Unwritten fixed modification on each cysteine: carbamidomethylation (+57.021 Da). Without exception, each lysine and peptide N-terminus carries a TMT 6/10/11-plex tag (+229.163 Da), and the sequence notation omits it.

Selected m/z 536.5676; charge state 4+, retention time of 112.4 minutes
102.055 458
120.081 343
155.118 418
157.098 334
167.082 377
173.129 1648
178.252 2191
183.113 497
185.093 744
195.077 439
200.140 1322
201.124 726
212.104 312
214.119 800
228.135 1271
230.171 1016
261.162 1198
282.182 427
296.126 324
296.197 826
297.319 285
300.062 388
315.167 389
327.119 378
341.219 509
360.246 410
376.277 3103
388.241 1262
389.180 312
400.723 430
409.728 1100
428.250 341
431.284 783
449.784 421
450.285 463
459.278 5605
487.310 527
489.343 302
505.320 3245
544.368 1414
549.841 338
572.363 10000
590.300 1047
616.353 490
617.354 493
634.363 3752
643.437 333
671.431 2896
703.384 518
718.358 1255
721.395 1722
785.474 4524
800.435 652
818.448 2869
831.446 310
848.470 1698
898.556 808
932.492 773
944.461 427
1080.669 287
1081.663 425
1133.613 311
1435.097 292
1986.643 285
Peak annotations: {"102.055": "immonium E", "157.098": "internal PS-CO", "167.082": "internal PS-H2O", "173.129": "internal LS-CO", "183.113": "internal LS-H2O", "185.093": "internal PS", "200.140": "internal NL-CO", "201.124": "internal LS", "212.104": "internal NP", "214.119": "internal VN", "228.135": "internal NL", "230.171": "intact tag", "315.167": "internal SIN", "341.219": "internal NLL", "360.246": "a2", "376.277": "y1", "388.241": "b2", "400.723": "y5-H2O++", "409.728": "y5++", "428.250": "internal NLLS", "431.284": "a3", "459.278": "b3", "487.310": "y2-H2O", "505.320": "y2", "544.368": "a4", "572.363": "b4", "616.353": "y3-H2O", "634.363": "y3", "643.437": "a5", "671.431": "b5", "703.384": "y4-H2O", "721.395": "y4", "785.474": "b6", "800.435": "y5-H2O", "818.448": "y5", "898.556": "b7", "932.492": "y6", "1080.669": "b9-H2O"}
First choice: GTALVNLLSINPSEEK
Confidence: very strong
Modifications: only the fixed ones
Chemical formula: C89[13C]8H165N21[15N]2O30
Calculated monoisotopic mass: 2142.2302 Da
Backbone bonds with an ion: 12 of 15
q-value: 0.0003
Organism: Desulfitobacterium hafniense

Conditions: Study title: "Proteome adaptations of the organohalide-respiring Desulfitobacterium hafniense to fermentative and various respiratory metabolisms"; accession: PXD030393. The sample material stems from Desulfitobacterium hafniense DCB-2. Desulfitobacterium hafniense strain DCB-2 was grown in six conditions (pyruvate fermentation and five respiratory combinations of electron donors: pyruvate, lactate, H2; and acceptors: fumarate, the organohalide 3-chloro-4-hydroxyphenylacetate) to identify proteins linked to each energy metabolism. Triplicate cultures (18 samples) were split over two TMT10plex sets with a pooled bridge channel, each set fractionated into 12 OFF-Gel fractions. Sample conditions: strain: DCB-2; material: cells; extract: OFF-Gel peptide fraction; fraction: 03. enzyme=trypsin. Acquisition: HCD on Orbitrap Fusion Lumos.